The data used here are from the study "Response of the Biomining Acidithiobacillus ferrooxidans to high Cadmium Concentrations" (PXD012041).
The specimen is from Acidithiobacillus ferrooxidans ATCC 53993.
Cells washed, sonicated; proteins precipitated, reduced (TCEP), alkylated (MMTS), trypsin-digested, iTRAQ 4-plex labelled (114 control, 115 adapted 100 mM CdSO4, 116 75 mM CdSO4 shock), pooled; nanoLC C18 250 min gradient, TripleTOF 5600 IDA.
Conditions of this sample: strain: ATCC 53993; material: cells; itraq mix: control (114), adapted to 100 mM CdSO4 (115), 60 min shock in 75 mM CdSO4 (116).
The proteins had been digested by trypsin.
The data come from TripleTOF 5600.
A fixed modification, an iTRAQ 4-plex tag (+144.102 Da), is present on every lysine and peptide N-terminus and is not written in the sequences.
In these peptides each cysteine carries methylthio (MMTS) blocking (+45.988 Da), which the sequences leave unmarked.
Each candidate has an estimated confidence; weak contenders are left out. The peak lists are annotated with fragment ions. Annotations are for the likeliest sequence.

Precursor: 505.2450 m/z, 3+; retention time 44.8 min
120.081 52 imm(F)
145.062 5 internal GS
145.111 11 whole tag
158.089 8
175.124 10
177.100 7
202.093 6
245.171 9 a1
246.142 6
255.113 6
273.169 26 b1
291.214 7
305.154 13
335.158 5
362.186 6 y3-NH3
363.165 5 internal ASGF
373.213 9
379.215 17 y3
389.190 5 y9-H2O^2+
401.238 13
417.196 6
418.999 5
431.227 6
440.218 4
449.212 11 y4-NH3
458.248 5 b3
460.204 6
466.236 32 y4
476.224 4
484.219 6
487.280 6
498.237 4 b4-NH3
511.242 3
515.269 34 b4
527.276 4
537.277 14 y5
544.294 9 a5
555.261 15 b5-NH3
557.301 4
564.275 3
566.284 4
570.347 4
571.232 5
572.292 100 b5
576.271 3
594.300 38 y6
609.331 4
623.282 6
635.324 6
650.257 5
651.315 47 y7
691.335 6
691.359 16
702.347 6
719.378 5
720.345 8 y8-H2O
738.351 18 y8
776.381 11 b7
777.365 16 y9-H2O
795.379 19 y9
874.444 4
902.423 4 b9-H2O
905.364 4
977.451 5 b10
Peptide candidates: {"QQGGGFGSGGASGFR": "almost certain, 99%"}
Modified residues: only the fixed ones; Formula: C61[13C]3H96N21[15N]O21; Calculated monoisotopic mass: 1512.7191 Da; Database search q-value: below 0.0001; Residues the ladder does not order: Q2-G3, G13-R15